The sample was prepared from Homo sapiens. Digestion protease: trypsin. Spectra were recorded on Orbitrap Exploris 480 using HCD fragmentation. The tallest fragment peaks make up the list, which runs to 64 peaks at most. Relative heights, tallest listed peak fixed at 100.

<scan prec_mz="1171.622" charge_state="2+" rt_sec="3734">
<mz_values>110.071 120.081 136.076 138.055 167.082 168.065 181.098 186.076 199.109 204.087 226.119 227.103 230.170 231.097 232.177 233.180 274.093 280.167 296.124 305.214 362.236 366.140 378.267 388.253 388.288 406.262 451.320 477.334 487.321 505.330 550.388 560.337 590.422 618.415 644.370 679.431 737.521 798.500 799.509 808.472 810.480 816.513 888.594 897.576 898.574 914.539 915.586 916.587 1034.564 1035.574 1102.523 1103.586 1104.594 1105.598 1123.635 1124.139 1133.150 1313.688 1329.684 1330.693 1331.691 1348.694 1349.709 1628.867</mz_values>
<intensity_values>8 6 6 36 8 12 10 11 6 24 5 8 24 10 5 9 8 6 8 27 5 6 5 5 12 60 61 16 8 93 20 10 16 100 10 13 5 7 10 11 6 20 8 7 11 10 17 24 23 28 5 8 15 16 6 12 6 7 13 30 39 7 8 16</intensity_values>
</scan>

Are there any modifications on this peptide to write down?
Yes, report a TMTpro tag on the N-terminus, phosphorylation on S9 and a TMTpro tag on K15.

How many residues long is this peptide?
Its length is 15 residues.

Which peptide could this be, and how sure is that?
[+304.2071]-TVLPTVPES[+79.9663]PEEEVK[+304.2071] (99%)

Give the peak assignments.
y1+ at 451.320 | y2+ at 550.388 | y3+ at 679.431 | y4+ at 808.472 | y6+ at 1034.564 | b1+ at 406.262 | b2+ at 505.330 | b3+ at 618.415 | b5+ at 816.513 | b6+ at 915.586 | y7-H3PO4+ at 1103.586 | y9-H3PO4+ at 1329.684 | b2-H2O+ at 487.321 | b5-H2O+ at 798.500 | b6-H2O+ at 897.576 | a1+ at 378.267 | a2+ at 477.334 | a3+ at 590.422 | int(PT-H2O) at 181.098 | int(PT) at 199.109 | int(PE) at 227.103 | intact tag at 305.214 | y6+ iso1 at 1035.574